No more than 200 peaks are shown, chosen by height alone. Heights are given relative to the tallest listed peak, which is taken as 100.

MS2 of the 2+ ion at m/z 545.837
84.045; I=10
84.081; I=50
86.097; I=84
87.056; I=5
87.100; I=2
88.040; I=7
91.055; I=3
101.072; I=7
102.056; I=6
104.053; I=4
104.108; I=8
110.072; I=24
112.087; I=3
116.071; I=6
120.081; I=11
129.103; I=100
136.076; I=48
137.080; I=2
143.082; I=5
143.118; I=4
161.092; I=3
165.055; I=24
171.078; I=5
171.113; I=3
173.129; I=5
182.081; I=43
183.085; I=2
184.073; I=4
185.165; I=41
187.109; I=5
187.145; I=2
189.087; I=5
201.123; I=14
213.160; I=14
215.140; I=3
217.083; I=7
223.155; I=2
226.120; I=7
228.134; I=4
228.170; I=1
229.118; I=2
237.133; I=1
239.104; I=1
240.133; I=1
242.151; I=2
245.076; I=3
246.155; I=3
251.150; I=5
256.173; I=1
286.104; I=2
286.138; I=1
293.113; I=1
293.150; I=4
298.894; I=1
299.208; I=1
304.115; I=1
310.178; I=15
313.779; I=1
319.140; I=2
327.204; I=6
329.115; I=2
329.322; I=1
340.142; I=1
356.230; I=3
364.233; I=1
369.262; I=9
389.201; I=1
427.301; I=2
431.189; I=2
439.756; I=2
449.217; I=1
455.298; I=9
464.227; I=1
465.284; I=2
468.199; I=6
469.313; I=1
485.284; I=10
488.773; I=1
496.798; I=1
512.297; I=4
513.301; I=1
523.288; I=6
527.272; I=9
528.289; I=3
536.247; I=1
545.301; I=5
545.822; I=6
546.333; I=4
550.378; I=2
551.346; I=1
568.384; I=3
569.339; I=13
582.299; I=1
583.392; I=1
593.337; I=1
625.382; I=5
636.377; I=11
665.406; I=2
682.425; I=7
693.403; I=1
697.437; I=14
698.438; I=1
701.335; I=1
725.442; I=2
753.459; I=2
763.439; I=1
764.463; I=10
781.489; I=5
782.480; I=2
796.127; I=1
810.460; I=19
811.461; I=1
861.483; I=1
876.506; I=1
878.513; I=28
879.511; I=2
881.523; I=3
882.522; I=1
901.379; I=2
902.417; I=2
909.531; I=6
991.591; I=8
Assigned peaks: y(1) +Y at 182.081; y(2) +K at 310.178; y(5) +GGV at 523.288; y(6) +L at 636.377; y(7) +K at 764.463; y(8) +N at 878.513; y(8)++ at 439.756; y(9) +L at 991.591; b(2) +VL at 213.160; b(3) +N at 327.204; b(4) +K at 455.298; b(5) +L at 568.384; b(7) +GG at 682.425; b(8) +V at 781.489; y(2)-NH3 at 293.150; y(8)-NH3 at 861.483; b(5)-H2O at 550.378; b(5)-NH3 at 551.346; b(7)-NH3 at 665.406; a(2) at 185.165; a(3) at 299.208; a(4) at 427.301; int(LG-CO) at 143.118; int(LG) at 171.113; int(LN) at 228.134; int(VK) at 228.170; int(LNK) at 356.230; int(LNKL) at 469.313; immonium K-NH3 at 84.081; immonium L/I at 86.097; immonium N at 87.056; immonium Y at 136.076; immonium L/I M+1 at 87.100; immonium Y M+1 at 137.080; y(1) M+1 at 183.085; y(8) M+1 at 879.511
ID: VLNKLGGVKY
Assignment confidence: confident
Modifications: none | Calculated monoisotopic mass: 1089.6546 Da | Intensity explained: 49% | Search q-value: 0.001 | Measured neutral mass: 1089.659 Da

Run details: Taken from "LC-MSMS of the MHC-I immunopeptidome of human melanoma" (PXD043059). Sample: Homo sapiens. Sample details: extract: MHC class I immunoprecipitated peptides. Enzyme field: none; sample not digested. Run on orbitrap.